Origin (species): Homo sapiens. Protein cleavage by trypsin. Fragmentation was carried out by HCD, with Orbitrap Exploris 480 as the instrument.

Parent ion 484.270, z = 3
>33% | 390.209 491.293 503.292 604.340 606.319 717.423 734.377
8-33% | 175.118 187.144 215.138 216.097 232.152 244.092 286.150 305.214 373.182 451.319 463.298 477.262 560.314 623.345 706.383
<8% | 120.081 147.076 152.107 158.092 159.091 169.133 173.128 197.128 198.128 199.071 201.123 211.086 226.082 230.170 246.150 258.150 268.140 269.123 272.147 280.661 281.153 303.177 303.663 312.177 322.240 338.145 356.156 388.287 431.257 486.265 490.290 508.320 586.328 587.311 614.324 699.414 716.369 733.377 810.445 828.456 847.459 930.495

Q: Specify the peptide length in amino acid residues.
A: 9 residues.

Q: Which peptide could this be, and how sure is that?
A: (+304.21)-WDQLTLSQR, probability 99%

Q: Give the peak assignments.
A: 158.092: y1-NH3, 159.091: imm. W, 173.128: int LS-CO, 175.118: y1, 187.144: int LT-CO, 197.128: int LT-H2O, 201.123: int LS, 215.138: int LT, 216.097: int SQ, 244.092: int DQ, 286.150: y2-NH3, 303.177: y2, 305.214: intact tag, 373.182: y3-NH3, 390.209: y3, 463.298: a1, 486.265: y4-NH3, 491.293: b1, 503.292: y4, 586.328: y5-H2O, 587.311: y5-NH3, 604.340: y5, 606.319: b2, 699.414: y6-H2O, 706.383: a3, 716.369: b3-H2O, 717.423: y6, 734.377: b3, 828.456: y7-NH3, 847.459: b4, 930.495: b5-H2O